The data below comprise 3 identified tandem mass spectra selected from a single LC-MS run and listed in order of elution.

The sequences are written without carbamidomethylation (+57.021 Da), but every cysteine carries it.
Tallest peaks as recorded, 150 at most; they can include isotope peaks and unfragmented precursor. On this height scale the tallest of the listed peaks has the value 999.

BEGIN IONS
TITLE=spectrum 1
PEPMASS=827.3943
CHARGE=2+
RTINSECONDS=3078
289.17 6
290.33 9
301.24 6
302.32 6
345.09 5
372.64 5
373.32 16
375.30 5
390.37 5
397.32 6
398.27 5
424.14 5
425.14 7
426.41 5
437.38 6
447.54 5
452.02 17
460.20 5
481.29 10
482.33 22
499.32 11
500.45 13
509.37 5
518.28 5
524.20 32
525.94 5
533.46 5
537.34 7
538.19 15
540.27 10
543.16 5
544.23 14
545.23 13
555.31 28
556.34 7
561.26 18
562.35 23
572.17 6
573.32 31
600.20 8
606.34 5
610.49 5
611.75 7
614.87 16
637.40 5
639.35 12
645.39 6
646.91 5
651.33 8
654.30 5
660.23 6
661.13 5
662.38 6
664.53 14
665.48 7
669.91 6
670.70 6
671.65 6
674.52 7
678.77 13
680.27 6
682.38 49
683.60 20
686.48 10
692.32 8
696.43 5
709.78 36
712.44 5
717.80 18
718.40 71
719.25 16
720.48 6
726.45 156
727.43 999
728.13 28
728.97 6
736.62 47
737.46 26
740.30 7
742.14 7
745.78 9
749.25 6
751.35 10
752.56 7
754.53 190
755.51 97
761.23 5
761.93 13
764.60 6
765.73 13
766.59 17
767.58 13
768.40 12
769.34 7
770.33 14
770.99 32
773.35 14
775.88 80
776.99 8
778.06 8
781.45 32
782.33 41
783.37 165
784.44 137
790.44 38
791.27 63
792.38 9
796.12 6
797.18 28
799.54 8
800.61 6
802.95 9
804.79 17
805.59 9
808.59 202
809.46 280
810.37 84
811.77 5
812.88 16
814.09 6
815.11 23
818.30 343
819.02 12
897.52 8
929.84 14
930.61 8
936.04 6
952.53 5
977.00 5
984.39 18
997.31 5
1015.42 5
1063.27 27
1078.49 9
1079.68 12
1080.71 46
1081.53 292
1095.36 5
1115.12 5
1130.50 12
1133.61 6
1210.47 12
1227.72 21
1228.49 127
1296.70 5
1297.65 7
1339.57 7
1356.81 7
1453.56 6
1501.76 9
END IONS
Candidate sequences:
1. LSPQFPSEEDSFHK[+6.0201] - 99%
Explained intensity: 41% | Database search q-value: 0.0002 | Taxon: Mus musculus
Ions assigned:
- 727.43: y12²⁺
- 818.30: p-H2O²⁺
- 1081.53: y9
- 1228.49: y10
- 718.40: y12-H2O²⁺
- 524.20: y4
- 770.99: y13²⁺
- 573.32: b5
- 555.31: b5-H2O
- 1063.27: y9-H2O

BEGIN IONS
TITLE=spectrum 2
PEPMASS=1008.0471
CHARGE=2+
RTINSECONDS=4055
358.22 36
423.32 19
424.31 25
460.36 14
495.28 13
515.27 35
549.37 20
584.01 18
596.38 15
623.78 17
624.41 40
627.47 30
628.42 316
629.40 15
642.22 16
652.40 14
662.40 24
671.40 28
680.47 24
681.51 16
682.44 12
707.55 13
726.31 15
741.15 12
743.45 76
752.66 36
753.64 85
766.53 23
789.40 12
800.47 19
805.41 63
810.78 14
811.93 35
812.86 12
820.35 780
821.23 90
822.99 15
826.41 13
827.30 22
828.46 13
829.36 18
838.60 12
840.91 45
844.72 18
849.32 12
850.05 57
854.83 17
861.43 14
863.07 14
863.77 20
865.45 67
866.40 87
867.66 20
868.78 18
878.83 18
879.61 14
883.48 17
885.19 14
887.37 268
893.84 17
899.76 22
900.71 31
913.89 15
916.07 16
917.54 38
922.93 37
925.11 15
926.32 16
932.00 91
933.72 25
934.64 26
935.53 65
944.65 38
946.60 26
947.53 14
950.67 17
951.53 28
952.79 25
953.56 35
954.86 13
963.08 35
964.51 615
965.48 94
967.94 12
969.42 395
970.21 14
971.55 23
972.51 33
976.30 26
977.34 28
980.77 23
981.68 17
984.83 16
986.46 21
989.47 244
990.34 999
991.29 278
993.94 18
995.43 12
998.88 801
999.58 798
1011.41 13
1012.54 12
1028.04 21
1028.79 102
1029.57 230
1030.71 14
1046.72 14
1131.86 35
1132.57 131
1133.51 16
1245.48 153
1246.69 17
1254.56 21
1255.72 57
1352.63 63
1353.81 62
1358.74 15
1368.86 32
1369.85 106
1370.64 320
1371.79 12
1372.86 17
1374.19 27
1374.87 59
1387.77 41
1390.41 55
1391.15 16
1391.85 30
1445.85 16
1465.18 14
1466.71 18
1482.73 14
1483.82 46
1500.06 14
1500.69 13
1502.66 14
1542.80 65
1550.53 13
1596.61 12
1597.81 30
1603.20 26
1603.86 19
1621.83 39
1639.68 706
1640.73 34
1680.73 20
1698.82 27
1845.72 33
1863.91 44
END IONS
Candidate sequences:
1. QLK[+6.0201]PPAELYPEDINTFK[+6.0201] - 99%
Explained intensity: 49% | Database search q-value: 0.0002 | Taxon: Mus musculus
Ions assigned:
- 998.88: p-H2O²⁺
- 820.35: y14²⁺
- 1639.68: y14
- 969.42: y8
- 1370.64: b12-NH3
- 628.42: y5
- 887.37: y15²⁺
- 1029.57: b9-NH3
- 1245.48: y10
- 1132.57: y9
- 1369.85: b12-H2O
- 1028.79: b9-H2O
- 932.00: b16²⁺
- 866.40: b8-NH3
- 753.64: b7-NH3
- 743.45: y6
- 865.45: b8-H2O
- 1542.80: y13
- 1255.72: b11-NH3
- 1483.82: b13-NH3
- 1387.77: b12
- 624.41: b6-NH3
- 1621.83: y14-H2O
- 358.22: b3-H2O
- 515.27: y4
- 1640.73: y14 iso1
- 1597.81: b14-NH3
- 951.53: y8-H2O
- 1698.82: b15-NH3
- 1254.56: b11-H2O
- 1133.51: y9 iso1
- 629.40: y5 iso1
- 1030.71: b9-NH3 iso1
- 1371.79: b12-NH3 iso1

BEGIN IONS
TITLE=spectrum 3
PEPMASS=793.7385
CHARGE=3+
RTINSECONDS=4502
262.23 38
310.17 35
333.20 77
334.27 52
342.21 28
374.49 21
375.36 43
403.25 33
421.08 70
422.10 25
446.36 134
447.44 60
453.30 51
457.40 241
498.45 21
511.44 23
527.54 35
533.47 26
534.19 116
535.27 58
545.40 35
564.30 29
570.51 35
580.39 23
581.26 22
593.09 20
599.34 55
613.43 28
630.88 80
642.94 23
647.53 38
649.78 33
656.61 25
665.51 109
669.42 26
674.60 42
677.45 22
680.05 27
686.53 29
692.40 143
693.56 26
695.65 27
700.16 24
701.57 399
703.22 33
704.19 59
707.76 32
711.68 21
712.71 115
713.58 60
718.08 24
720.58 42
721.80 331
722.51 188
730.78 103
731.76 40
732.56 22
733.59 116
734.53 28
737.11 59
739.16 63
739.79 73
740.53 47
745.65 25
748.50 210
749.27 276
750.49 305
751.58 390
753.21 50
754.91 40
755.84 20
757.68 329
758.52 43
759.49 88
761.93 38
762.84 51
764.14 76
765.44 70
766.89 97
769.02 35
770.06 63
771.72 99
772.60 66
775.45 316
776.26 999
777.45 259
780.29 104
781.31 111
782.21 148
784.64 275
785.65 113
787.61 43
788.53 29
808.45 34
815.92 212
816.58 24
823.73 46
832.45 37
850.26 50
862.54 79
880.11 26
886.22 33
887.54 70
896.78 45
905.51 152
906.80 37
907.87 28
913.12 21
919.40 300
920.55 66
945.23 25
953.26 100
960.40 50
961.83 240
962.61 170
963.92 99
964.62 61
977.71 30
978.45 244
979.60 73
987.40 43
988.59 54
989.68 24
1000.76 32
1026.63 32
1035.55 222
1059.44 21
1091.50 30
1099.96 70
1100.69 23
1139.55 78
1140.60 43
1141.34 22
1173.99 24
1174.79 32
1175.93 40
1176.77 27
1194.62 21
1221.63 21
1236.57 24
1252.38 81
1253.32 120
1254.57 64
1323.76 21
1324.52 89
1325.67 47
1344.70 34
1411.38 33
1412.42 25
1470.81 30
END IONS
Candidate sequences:
1. VAGPQPAQTGAPQGSLGEYLFER[+6.0201] - 99%
Explained intensity: 31% | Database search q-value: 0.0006
Ions assigned:
- 701.57: y12²⁺
- 721.80: b16-H2O²⁺
- 750.49: b17-H2O²⁺
- 919.40: y7
- 749.27: b8
- 978.45: b11
- 457.40: y3
- 961.83: b20²⁺
- 1035.55: b21²⁺
- 815.92: y15²⁺
- 905.51: b19²⁺
- 692.40: y12-H2O²⁺
- 733.59: y5
- 665.51: b15-H2O²⁺
- 730.78: b16²⁺
- 963.92: y18²⁺
- 759.49: b17²⁺
- 862.54: y6
- 979.60: b11 iso1
- 920.55: y7 iso1
- 453.30: b5
- 310.17: y2
- 734.53: y5 iso1

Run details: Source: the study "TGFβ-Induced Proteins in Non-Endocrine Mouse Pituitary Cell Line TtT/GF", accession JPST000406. Sample species: Mus musculus. Experimental condition: strain: TtT/GF; material: cultured cells; silac mix: vehicle (light) and SB431542 TGFβ receptor I inhibitor (heavy); fraction: fraction 5. For digestion, trypsin was used. Instrument = LTQ Orbitrap. Fragments were measured at unit resolution, so match them within 0.5 m/z.